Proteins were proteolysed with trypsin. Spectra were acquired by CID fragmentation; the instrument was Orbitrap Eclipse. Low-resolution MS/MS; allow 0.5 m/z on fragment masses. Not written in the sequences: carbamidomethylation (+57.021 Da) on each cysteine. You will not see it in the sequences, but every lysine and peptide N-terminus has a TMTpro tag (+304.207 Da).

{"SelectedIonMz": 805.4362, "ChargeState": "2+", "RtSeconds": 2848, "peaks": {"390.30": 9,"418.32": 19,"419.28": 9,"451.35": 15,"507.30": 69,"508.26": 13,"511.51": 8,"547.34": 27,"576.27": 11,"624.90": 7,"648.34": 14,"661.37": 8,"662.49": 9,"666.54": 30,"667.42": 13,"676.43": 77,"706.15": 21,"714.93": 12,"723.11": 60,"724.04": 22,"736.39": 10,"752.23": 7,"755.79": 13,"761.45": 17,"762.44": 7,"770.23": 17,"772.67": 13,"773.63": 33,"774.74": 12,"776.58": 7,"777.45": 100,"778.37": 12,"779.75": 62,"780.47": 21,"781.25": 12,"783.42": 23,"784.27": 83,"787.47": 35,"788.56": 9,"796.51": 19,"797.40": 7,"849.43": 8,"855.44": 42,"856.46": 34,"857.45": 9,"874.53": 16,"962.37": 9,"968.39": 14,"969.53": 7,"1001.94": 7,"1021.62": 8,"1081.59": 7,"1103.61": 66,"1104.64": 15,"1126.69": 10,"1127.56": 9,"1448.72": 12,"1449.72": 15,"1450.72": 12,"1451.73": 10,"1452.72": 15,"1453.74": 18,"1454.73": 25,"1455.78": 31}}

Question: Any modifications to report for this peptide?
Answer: No.

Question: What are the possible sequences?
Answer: NTQLINDGFQR (95%)

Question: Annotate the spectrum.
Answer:
- 507.30: y4+
- 508.26: y4+ M+1
- 648.34: b3+
- 736.39: y6+
- 761.45: b4+
- 762.44: b4+ M+1
- 796.51: parent-H2O++
- 849.43: y7+
- 874.53: b5+
- 962.37: y8+
- 1103.61: b7+
- 1104.64: b7+ M+1

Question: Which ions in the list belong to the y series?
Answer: y4, y6, y7 and y8.

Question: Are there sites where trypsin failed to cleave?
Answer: The peptide contains none.